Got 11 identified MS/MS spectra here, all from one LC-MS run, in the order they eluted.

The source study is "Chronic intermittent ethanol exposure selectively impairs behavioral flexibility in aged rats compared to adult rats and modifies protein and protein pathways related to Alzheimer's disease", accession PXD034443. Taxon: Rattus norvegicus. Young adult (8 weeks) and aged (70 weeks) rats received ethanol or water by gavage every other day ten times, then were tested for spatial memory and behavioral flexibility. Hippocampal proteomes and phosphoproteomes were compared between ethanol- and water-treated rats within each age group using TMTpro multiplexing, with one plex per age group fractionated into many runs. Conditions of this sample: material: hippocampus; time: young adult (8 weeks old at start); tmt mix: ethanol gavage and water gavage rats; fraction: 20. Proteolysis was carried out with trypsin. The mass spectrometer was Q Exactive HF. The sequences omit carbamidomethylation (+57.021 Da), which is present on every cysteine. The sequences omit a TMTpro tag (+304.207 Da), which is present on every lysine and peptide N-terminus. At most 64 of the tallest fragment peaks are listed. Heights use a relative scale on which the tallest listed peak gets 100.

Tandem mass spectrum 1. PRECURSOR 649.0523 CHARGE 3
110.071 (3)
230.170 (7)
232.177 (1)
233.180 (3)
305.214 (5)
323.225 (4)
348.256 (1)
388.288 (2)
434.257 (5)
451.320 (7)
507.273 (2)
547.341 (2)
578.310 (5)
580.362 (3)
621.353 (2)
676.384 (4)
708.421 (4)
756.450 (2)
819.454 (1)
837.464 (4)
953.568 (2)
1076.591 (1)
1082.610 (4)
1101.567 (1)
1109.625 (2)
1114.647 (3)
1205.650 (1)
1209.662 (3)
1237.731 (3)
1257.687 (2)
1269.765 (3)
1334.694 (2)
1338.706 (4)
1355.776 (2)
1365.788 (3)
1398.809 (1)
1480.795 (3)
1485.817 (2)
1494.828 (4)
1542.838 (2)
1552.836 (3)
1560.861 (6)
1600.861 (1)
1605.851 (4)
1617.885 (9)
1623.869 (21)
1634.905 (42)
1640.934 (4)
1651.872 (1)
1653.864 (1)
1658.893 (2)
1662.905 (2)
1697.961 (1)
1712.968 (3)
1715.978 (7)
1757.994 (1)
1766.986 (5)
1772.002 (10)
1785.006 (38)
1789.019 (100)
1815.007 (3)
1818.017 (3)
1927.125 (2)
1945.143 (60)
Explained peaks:
451.32  y(1) +K
580.36  y(2) +E
708.42  y(3) +Q
837.46  y(4) +E
1269.77  y(5) +K
1398.81  y(6) +E
756.45  y(7)(2+) +L
434.26  b(1) +E
547.34  b(2) +L
676.38  b(3) +E
1237.73  b(5) +KE
1365.79  b(6) +Q
1494.83  b(7) +E
819.45  y(4)-H2O
1945.14  p
305.21  whole tag
Match: ELEKEQEK
Confidence in the match: strong
Other candidates: nothing close
Chemical formula: C67[13C]21H148N14[15N]6O27
Theoretical neutral mass: 1944.1349 Da
Precursor error: +0.1 ppm
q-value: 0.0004
Observed mass: 1944.135 Da
Order not shown by the fragments: none

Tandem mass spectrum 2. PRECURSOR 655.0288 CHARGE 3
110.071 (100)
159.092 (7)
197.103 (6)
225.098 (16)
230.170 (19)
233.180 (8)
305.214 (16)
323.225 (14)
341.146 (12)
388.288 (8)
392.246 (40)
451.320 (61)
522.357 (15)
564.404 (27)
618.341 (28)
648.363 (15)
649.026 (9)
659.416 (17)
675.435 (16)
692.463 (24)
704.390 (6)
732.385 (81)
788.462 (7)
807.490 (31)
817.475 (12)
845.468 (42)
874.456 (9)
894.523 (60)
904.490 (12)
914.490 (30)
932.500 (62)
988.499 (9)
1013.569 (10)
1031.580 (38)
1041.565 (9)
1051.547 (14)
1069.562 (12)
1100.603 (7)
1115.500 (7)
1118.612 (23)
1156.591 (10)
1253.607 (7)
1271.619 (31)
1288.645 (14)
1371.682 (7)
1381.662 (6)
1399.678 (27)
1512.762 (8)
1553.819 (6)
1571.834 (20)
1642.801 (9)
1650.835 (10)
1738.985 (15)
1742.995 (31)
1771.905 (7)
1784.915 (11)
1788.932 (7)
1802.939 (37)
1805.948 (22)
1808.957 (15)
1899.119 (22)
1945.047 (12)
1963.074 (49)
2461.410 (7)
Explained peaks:
451.32  y(1) +K
564.40  y(2) +L
692.46  y(3) +Q
807.49  y(4) +D
894.52  y(5) +S
1031.58  y(6) +H
1118.61  y(7) +S
1571.83  y(11)
392.25  b(1) +S
618.34  b(3) +PE
732.39  b(4) +N
845.47  b(5) +I
932.50  b(6) +S
1069.56  b(7) +H
1156.59  b(8) +S
1271.62  b(9) +D
1399.68  b(10) +Q
1512.76  b(11) +L
675.44  y(3)-NH3
1013.57  y(6)-H2O
1100.60  y(7)-H2O
1553.82  y(11)-H2O
914.49  b(6)-H2O
1051.55  b(7)-H2O
1253.61  b(9)-H2O
1381.66  b(10)-H2O
704.39  a(4)
817.48  a(5)
1041.57  a(7)
1371.68  a(10)
649.03  p-H2O(3+)
1963.07  p
197.10  internal SH-CO
225.10  internal SH
341.15  internal PEN
110.07  imm H
305.21  whole tag
Match: SPENISHSDQLK
Confidence in the match: very strong
Other candidates: nothing close
Chemical formula: C72[13C]14H141N19[15N]4O28
Theoretical neutral mass: 1962.0667 Da
Precursor error: -1.1 ppm
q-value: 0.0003
From protein: Cyclin-dependent kinase-like 5 (Cdkl5, A0ABK0LP10)
Observed mass: 1962.065 Da
Order not shown by the fragments: P2-E3

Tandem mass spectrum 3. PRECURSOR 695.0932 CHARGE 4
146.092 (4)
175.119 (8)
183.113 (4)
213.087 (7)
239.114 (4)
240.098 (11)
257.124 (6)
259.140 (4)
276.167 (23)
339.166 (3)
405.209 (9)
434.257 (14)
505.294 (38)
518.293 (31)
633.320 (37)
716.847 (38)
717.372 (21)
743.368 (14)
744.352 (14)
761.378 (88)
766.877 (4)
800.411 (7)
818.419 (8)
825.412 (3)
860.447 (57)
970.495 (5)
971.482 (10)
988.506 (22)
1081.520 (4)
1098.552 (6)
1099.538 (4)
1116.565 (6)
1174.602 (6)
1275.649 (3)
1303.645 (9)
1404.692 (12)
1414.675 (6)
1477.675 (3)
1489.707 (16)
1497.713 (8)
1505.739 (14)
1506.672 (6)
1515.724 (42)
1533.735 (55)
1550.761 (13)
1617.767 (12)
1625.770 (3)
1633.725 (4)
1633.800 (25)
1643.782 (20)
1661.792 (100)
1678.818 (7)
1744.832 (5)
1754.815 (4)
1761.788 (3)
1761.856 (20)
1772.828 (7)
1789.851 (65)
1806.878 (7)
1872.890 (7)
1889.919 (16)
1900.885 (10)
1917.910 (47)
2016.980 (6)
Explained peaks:
175.12  y(1) +R
276.17  y(2) +T
405.21  y(3) +E
518.29  y(4) +L
633.32  y(5) +D
761.38  y(6) +Q
860.45  y(7) +V
988.51  y(8) +Q
1116.57  y(9) +Q
434.26  b(1) +E
505.29  b(2) +A
717.37  b(4) +PD
818.42  b(5) +T
1174.60  b(8) +AER
1303.65  b(9) +E
716.85  b(10)(2+) +E
1533.74  b(11) +T
1661.79  b(12) +Q
1789.85  b(13) +Q
1917.91  b(14) +Q
2016.98  b(15) +V
259.14  y(2)-NH3
743.37  y(6)-H2O
744.35  y(6)-NH3
970.50  y(8)-H2O
971.48  y(8)-NH3
1098.55  y(9)-H2O
1099.54  y(9)-NH3
800.41  b(5)-H2O
1414.68  b(10)-H2O
1515.72  b(11)-H2O
1643.78  b(12)-H2O
1772.83  b(13)-NH3
1900.89  b(14)-NH3
1275.65  a(9)
1505.74  a(11)
1633.80  a(12)
1761.86  a(13)
1889.92  a(14)
213.09  internal PD
257.12  internal QQ
Match: EAPDTAEREETQQQVQDLETR
Confidence in the match: very strong
Other candidates: nothing close
Chemical formula: C107[13C]7H186N32[15N]2O46
Theoretical neutral mass: 2776.3436 Da
Precursor error: +0.0 ppm
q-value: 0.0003
From protein: Homer protein homolog 3 (Homer3, Q9Z2X5)
Observed mass: 2776.344 Da
Order not shown by the fragments: P3-D4, A6-R8

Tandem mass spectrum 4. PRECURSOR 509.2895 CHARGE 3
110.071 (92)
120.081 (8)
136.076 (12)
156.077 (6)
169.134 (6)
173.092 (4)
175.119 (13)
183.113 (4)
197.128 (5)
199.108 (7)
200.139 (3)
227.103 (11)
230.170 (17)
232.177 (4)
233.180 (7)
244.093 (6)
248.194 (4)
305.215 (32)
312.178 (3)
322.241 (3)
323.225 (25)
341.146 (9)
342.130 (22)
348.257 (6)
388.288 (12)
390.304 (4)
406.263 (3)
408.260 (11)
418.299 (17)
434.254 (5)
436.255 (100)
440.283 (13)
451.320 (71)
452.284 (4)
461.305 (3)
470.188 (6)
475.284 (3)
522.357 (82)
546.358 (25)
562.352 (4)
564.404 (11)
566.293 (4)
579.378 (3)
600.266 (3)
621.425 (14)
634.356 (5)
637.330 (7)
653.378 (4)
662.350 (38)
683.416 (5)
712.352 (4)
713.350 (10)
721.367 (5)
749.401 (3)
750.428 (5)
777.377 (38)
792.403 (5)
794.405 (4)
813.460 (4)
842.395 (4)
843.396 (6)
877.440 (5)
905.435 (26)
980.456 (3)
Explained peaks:
451.32  y(1) +K
522.36  y(2) +A
621.43  y(3) +V
436.26  b(1) +M
662.35  b(3) +PE
777.38  b(4) +D
905.44  b(5) +Q
408.26  a(1)
634.36  a(3)
877.44  a(5)
199.11  internal PE-CO
227.10  internal PE
244.09  internal DQ
342.13  internal PED
470.19  internal PEDQ
305.22  whole tag
Match: MPEDQVAK
Confidence in the match: very strong
Other candidates: nothing close
Chemical formula: C54[13C]14H114N12[15N]4O20S
Theoretical neutral mass: 1524.8467 Da
Precursor error: -0.0 ppm
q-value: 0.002
From protein: Neurofascin (Nfasc, P97685)
Observed mass: 1524.847 Da
Order not shown by the fragments: P2-E3

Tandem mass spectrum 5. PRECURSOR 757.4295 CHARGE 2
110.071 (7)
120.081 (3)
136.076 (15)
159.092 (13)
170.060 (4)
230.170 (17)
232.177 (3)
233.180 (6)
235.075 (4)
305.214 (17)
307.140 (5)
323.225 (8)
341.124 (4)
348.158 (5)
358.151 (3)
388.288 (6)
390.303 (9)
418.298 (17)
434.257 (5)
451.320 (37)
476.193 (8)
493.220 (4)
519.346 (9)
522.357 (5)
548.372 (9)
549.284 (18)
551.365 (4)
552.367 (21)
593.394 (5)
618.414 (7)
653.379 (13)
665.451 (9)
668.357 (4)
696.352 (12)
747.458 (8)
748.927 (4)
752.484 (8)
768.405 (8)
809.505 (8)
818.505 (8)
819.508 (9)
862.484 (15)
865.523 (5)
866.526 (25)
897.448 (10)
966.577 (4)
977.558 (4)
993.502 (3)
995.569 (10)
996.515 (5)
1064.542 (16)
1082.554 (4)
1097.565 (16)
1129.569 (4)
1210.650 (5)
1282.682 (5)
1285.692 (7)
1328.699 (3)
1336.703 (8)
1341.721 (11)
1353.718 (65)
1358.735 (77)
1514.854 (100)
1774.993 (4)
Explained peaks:
451.32  y(1) +K
522.36  y(2) +A
593.39  y(3) +A
818.51  y(5) +PQ
434.26  b(1) +E
549.28  b(2) +D
696.35  b(3) +F
668.36  a(3)
120.08  imm F
305.21  whole tag
Match: EDFPQAAK
Confidence in the match: strong
Other candidates: nothing close
Chemical formula: C56[13C]14H110N12[15N]4O20
Theoretical neutral mass: 1512.8433 Da
Precursor error: +0.7 ppm
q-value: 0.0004
From protein: Fibronectin type III and SPRY domain-containing protein 1 (Fsd1, A0A9K3Y875)
Observed mass: 1512.844 Da
Order not shown by the fragments: P4-Q5

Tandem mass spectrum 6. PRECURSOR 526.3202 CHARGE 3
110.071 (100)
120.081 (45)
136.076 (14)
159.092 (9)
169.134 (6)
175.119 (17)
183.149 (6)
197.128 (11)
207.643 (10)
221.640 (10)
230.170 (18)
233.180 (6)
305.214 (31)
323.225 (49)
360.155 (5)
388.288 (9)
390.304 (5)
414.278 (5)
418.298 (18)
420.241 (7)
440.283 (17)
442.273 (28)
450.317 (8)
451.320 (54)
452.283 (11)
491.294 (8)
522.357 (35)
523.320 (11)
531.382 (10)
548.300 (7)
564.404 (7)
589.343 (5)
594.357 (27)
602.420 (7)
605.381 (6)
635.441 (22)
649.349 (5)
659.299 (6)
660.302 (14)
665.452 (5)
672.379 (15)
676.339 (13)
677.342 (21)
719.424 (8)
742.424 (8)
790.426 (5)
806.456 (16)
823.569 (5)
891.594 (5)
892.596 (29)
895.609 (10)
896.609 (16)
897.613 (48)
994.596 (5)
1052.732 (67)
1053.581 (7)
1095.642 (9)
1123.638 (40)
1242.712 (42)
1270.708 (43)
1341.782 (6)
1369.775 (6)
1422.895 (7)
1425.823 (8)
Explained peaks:
451.32  y(1) +K
522.36  y(2) +A
635.44  y(3) +L
491.29  b(1) +W
110.07  imm H
159.09  imm W
305.21  whole tag
Match: WINSHLAK
Confidence in the match: strong
Other candidates: nothing close
Chemical formula: C61[13C]14H119N15[15N]4O17
Theoretical neutral mass: 1575.9382 Da
Precursor error: +0.3 ppm
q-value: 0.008
From protein: Spectrin repeat containing nuclear envelope protein 1 (Syne1, A0ABK0LEP2)
Observed mass: 1575.939 Da
Order not shown by the fragments: I2-H5

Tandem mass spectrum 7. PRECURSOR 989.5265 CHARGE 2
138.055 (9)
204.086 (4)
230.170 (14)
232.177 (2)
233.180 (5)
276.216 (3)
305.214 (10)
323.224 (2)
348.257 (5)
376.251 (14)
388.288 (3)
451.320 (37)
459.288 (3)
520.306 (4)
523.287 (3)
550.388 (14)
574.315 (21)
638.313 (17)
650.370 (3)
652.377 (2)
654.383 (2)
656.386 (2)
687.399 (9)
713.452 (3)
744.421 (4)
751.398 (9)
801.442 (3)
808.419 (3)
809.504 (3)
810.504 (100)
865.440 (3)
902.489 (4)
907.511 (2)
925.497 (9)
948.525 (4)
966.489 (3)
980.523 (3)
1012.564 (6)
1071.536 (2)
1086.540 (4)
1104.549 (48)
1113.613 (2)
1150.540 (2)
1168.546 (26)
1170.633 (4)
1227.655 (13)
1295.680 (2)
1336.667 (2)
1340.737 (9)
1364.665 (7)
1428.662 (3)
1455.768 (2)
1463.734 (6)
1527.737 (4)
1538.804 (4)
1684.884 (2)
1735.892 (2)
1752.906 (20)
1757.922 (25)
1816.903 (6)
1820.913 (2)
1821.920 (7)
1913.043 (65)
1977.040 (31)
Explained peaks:
451.32  y(1) +K
550.39  y(2) +V
713.45  y(3) +Y
810.50  y(4) +P
1012.56  y(6) +SD
1113.61  y(7) +T
1170.63  y(8) +G
1227.66  y(9) +G
1340.74  y(10) +I
1455.77  y(11) +D
376.25  b(1) +A
523.29  b(2) +M[Oxidation]
638.31  b(3) +D
751.40  b(4) +I
808.42  b(5) +G
865.44  b(6) +G
966.49  b(7) +T
1168.55  b(9) +SD
1428.66  b(11) +PY
1527.74  b(12) +V
1538.80  y(12)-CH4SO
459.29  b(2)-CH4SO
574.32  b(3)-CH4SO
687.40  b(4)-CH4SO
744.42  b(5)-CH4SO
801.44  b(6)-CH4SO
902.49  b(7)-CH4SO
1104.55  b(9)-CH4SO
1150.54  b(9)-H2O
1364.67  b(11)-CH4SO
1463.73  b(12)-CH4SO
348.26  a(1)
980.52  p-H2O(2+)
305.21  whole tag
Match: AM[Oxidation]DIGGTSDPYVK
Confidence in the match: very strong
Other candidates: nothing close
Chemical formula: C74[13C]14H142N16[15N]4O28S
Theoretical neutral mass: 1977.0374 Da
Precursor error: +0.5 ppm
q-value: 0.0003
From protein: Synaptotagmin-7 (Syt7, Q62747)
Observed mass: 1977.038 Da
Order not shown by the fragments: S8-D9

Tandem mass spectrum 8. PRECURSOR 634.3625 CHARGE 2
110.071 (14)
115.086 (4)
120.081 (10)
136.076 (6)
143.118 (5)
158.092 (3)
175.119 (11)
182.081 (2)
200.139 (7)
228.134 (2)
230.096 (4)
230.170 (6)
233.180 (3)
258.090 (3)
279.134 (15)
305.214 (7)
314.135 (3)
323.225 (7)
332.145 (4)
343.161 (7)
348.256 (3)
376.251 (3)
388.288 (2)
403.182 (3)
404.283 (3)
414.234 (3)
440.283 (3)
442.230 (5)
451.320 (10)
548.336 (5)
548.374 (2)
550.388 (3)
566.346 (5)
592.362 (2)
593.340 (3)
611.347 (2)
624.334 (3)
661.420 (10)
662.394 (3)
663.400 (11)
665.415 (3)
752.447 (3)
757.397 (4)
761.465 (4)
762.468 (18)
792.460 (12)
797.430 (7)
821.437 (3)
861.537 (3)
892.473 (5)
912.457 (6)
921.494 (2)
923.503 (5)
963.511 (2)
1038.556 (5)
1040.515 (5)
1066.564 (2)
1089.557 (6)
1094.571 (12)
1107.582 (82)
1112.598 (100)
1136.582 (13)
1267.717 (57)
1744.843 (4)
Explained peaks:
175.12  y(1) +R
821.44  y(7)
892.47  y(8) +A
376.25  b(1) +A
548.34  b(3) +AT
661.42  b(4) +L
792.46  b(5) +M
923.50  b(6) +M
158.09  y(1)-NH3
348.26  a(1)
1267.72  p
305.21  whole tag
Match: AATLMMLGR
Confidence in the match: strong
Other candidates: nothing close
Chemical formula: C48[13C]7H99N13[15N]2O14S2
Theoretical neutral mass: 1266.7113 Da
Precursor error: -0.7 ppm
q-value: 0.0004
From protein: DnaJ homolog subfamily C member 7 (Dnajc7, A0A0G2K435)
Observed mass: 1266.710 Da
Order not shown by the fragments: L7-G8

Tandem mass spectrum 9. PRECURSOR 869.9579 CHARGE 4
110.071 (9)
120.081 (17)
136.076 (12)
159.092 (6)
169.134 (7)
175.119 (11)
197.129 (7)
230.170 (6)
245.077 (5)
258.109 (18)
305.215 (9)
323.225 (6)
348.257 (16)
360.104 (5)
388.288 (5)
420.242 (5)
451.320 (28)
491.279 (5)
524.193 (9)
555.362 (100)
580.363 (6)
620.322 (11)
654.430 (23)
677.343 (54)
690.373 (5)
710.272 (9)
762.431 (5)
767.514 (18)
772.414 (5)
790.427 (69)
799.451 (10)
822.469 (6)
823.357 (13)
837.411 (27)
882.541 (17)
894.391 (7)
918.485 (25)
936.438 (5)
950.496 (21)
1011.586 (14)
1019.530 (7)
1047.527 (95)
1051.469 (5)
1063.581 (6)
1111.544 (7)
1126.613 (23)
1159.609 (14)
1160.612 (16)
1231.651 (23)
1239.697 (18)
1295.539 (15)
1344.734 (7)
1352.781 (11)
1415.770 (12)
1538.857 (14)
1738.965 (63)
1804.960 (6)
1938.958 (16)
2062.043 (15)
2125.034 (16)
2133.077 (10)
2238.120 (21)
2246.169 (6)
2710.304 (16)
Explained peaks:
175.12  y(1) +R
555.36  y(5)
654.43  y(6) +V
767.51  y(7) +L
882.54  y(8) +D
1011.59  y(9) +E
1126.61  y(10) +D
1239.70  y(11) +L
1352.78  y(12) +L
1538.86  y(13) +W
1804.96  y(15) +HE
2062.04  y(17) +PC
2133.08  y(18) +A
2246.17  y(19) +L
420.24  b(1) +D
491.28  b(2) +A
620.32  b(3) +E
677.34  b(4) +G
790.43  b(5) +L
918.49  b(6) +Q
1047.53  b(7) +E
1160.61  b(8) +L
1231.65  b(9) +A
1344.73  b(10) +L
1415.77  b(11) +A
1938.96  b(15)
2125.03  b(16) +W
2238.12  b(17) +L
2710.30  b(21)
772.41  b(5)-H2O
762.43  a(5)
1019.53  a(7)
1159.61  p(3+)
169.13  internal VP-CO
197.13  internal VP
245.08  internal DE
258.11  internal QE
360.10  internal DED
524.19  internal PCHE
710.27  internal PCHEW
823.36  internal PCHEWL
110.07  imm H
159.09  imm W
305.22  whole tag
Match: DAEGLQELALAPCHEWLLDEDLVPVLAR
Confidence in the match: very strong
Other candidates: nothing close
Chemical formula: C149[13C]7H247N37[15N]2O48S
Theoretical neutral mass: 3475.7982 Da
Precursor error: +1.2 ppm
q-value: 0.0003
From protein: F-box/LRR-repeat protein 15 (Fbxl15, D4ABB4)
Observed mass: 3475.802 Da
Order not shown by the fragments: P12-C13, H14-E15, P24-A27

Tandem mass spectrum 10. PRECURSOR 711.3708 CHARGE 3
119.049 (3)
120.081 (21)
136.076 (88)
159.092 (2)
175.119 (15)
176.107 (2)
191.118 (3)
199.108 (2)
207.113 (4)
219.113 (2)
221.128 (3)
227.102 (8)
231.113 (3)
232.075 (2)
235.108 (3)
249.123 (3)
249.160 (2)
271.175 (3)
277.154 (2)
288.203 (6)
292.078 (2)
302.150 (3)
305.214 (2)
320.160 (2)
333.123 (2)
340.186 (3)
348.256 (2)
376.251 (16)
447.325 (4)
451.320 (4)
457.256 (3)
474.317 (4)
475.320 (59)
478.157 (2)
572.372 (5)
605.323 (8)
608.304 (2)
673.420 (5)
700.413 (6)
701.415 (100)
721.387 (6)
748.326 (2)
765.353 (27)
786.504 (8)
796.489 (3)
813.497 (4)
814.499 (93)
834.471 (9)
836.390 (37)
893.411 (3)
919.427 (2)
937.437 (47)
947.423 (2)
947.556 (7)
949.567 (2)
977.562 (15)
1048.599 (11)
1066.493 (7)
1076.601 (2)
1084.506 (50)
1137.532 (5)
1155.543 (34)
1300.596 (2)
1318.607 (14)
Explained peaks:
175.12  y(1) +R
288.20  y(2) +L
605.32  y(4) +MW
765.35  y(5) +C
836.39  y(6) +A
937.44  y(7) +T
1084.51  y(8) +F
1155.54  y(9) +A
1318.61  y(10) +Y
376.25  b(1) +A
475.32  b(2) +V
572.37  b(3) +P
701.42  b(4) +E
814.50  b(5) +L
977.56  b(6) +Y
1048.60  b(7) +A
271.18  y(2)-NH3
457.26  y(3)-NH3
748.33  y(5)-NH3
919.43  y(7)-H2O
1066.49  y(8)-H2O
1137.53  y(9)-H2O
1300.60  y(10)-H2O
796.49  b(5)-H2O
348.26  a(1)
447.33  a(2)
673.42  a(4)
786.50  a(5)
949.57  a(6)
191.12  internal AF-CO
199.11  internal PE-CO
207.11  internal YA-CO
219.11  internal AF
221.13  internal FT-CO
227.10  internal PE
231.11  internal FT-H2O
232.08  internal AC
235.11  internal YA
249.12  internal FT
249.16  internal LY-CO
277.15  internal LY
292.08  internal CM
302.15  internal AFT-H2O
320.16  internal AFT
333.12  internal TAC
340.19  internal PEL
478.16  internal CMW
120.08  imm F
136.08  imm Y
159.09  imm W
305.21  whole tag
Match: AVPELYAFTACMWLR
Confidence in the match: very strong
Other candidates: nothing close
Chemical formula: C93[13C]7H151N21[15N]2O24S2
Theoretical neutral mass: 2131.0919 Da
Precursor error: -0.6 ppm
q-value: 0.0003
From protein: Neuronal pentraxin receptor (Nptxr, O35764)
Observed mass: 2131.091 Da
Order not shown by the fragments: M12-W13

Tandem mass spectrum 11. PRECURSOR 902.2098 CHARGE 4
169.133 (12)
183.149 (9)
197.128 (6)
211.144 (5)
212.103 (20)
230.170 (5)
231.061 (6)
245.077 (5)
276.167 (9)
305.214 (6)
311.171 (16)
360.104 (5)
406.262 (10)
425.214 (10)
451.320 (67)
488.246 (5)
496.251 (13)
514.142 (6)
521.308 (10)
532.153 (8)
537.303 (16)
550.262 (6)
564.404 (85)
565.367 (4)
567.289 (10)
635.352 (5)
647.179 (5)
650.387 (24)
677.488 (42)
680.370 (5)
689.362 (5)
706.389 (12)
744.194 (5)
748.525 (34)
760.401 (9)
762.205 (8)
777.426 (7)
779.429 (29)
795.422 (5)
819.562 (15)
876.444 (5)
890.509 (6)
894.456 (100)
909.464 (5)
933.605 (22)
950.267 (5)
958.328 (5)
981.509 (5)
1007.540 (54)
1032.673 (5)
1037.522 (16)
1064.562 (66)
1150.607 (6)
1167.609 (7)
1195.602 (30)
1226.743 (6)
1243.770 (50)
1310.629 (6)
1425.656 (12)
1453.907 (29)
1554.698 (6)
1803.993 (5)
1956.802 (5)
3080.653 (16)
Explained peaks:
451.32  y(1) +K
564.40  y(2) +L
677.49  y(3) +I
748.53  y(4) +A
819.56  y(5) +A
933.61  y(6) +N
1032.67  y(7) +V
1243.77  y(9) +PN
1453.91  y(11) +PL
406.26  b(1) +T
537.30  b(2) +M
650.39  b(3) +L
779.43  b(4) +E
894.46  b(5) +D
1007.54  b(6) +L
1064.56  b(7) +G
1195.60  b(8) +M
1310.63  b(9) +D
1425.66  b(10) +D
1554.70  b(11) +E
1956.80  b(15)
1226.74  y(9)-NH3
876.44  b(5)-H2O
1167.61  a(8)
169.13  internal PV-CO
183.15  internal PL-CO
197.13  internal PV
211.14  internal PL
212.10  internal PN
231.06  internal DD
245.08  internal ED
311.17  internal PNV
360.10  internal DDE
425.21  internal PNVN
496.25  internal PNVNA
521.31  internal PLPNV
567.29  internal PNVNAA
635.35  internal PLPNVN
305.21  whole tag
Match: TMLEDLGMDDEGDDDPVPLPNVNAAILK
Confidence in the match: very strong
Other candidates: nothing close
Chemical formula: C143[13C]14H255N33[15N]4O54S2
Theoretical neutral mass: 3604.8138 Da
Precursor error: -1.0 ppm
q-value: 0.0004
Observed mass: 3604.810 Da
Order not shown by the fragments: G12-D15, P16-V17, P18-L19, P20-N21